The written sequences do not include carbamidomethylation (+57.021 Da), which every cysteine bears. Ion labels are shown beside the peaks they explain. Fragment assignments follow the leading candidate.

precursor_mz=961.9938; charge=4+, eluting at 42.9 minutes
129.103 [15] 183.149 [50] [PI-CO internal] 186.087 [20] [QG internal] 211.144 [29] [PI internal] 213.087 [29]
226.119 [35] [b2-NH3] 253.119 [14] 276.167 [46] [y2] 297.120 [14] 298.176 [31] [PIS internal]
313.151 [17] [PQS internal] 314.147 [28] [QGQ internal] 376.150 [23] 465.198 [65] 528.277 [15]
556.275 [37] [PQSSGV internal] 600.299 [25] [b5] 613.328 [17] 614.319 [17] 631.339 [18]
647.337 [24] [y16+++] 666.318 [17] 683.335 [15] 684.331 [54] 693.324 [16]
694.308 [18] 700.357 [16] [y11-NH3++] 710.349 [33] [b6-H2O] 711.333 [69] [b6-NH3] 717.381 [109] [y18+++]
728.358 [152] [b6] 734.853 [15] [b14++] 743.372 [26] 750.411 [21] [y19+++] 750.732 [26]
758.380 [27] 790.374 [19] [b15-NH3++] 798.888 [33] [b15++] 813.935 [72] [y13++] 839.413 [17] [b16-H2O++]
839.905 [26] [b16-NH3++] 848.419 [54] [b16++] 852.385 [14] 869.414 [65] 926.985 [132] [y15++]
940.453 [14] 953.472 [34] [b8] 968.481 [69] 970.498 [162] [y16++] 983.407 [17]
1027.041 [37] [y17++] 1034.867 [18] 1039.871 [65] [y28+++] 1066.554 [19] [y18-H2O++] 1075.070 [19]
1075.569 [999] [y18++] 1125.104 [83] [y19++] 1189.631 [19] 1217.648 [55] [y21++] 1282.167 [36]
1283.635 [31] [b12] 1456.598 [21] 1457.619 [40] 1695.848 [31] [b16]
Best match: NKEN[+0.9840]LQPQSSGVQGQVPISPEPLQRPEMLKEETR 0.50; N[+0.9840]KENLQPQSSGVQGQVPISPEPLQRPEMLKEETR 0.40; something else 0.10
Localization is not certain.
Source protein: CUE domain-containing protein 2 (CUEDC2, Q9H467)

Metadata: Organism(s): Homo sapiens. The sample was digested using trypsin. Spectra were acquired by HCD fragmentation.